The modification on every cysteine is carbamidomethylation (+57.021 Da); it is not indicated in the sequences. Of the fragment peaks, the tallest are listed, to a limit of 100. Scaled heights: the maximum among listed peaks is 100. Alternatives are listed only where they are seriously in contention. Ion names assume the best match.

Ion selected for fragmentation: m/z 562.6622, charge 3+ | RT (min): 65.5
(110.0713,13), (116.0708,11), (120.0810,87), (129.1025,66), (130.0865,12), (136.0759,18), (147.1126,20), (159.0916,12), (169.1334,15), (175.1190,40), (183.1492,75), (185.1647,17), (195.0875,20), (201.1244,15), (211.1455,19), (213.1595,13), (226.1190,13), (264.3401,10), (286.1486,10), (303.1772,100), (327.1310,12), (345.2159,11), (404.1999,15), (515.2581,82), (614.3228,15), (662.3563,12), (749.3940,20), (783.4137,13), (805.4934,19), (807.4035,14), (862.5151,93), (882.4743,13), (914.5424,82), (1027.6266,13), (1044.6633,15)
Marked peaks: 175.1190 y1; 303.1772 y2; 515.2581 y4; 614.3228 y5; 211.1455 b2; 805.4934 b7; 862.5151 b8; 286.1486 y2-NH3; 183.1492 a2; 185.1647 int. VL-CO; 213.1595 int. VL
Top candidate: LPRPVLEGPIVPDQR
Probability correct: 99%
Other contenders: none close
Monoisotopic mass: 1684.9624 Da; Share of listed intensity explained: 48%; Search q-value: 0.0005; Protein: HECT-type E3 ubiquitin transferase (A0A3Q7G962); Observed mass: 1684.965 Da; Residues the ladder does not order: L1-P2, R3-E7, P9-I10, P12-D13

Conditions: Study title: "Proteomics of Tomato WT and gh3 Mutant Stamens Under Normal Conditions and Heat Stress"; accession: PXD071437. The biological source of the sample is Solanum lycopersicum. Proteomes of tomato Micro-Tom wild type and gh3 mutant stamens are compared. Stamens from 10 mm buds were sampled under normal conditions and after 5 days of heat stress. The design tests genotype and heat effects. Experimental condition: strain: Micro-Tom; material: stamens from 10 mm floral buds. Proteolytic enzyme: trypsin. The instrument was Q Exactive.